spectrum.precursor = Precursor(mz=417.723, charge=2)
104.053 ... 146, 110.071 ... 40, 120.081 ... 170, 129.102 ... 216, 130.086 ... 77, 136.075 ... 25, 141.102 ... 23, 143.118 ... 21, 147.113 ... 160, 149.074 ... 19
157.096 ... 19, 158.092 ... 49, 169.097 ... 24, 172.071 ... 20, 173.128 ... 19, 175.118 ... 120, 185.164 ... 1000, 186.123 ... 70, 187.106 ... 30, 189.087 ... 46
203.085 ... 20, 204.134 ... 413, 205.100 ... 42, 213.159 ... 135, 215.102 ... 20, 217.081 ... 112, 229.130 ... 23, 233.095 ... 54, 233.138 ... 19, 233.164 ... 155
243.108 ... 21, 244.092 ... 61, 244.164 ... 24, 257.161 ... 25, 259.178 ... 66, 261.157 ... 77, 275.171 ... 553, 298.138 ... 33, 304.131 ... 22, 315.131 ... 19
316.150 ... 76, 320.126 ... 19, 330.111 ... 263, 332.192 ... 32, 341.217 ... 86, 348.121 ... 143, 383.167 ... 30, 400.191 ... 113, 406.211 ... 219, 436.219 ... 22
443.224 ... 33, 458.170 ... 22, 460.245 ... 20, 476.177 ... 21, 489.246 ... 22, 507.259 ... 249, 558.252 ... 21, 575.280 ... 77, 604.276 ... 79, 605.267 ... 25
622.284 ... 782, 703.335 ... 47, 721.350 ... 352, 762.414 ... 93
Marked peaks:
immonium M 104.05
y1-H2O+ 129.10
y1-NH3+ 130.09
y1+ 147.11
a2+ 185.16
y2-H2O+ 186.12
y2-NH3+ 187.11
internal DT-CO 189.09
internal MA 203.09
y2+ 204.13
internal TM-CO 205.10
b2+ 213.16
internal VD 215.10
internal DT 217.08
internal TM 233.10
y3-H2O+ 257.16
y3+ 275.17
internal VDT-H2O 298.14
internal TMA 304.13
internal VDT 316.15
internal DTM-H2O 330.11
internal DTM 348.12
y4+ 406.21
y5-H2O+ 489.25
y5+ 507.26
y6-H2O+ 604.28
y6+ 622.28
y7+ 721.35
Peptide call: LVDTMAGK, 99%
Mods: none
Calculated mass: 833.4317 Da
Matched intensity: 76%
Bond coverage: 7 of 7
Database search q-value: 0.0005
Observed mass: 833.431 Da
Order not shown by the fragments: none

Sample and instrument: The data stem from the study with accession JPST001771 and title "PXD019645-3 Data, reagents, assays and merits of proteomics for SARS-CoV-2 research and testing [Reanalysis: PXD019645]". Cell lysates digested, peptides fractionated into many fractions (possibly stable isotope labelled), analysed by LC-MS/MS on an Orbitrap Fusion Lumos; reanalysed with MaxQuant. Sample details: material: cells. The digest was prepared with trypsin. For these measurements the instrument was Orbitrap Fusion Lumos.